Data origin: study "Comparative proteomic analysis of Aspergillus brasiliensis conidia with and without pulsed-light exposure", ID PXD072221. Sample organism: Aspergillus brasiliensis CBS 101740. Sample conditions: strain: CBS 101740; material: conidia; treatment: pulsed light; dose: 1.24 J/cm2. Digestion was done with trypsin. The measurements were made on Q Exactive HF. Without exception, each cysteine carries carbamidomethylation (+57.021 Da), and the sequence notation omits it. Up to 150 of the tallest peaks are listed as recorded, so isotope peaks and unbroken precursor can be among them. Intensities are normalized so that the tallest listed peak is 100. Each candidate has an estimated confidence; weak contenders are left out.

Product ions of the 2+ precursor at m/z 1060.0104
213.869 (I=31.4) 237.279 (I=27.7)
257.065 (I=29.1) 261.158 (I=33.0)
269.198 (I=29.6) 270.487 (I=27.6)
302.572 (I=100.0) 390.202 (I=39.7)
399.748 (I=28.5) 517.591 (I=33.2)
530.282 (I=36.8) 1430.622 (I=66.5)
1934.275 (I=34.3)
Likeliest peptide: IFEVSLADLQNDEDHAFR
Reliability: low, 60%
Matched peaks: [(261.158, "b2"), (390.202, "b3"), (530.282, "y4"), (1430.622, "y12")]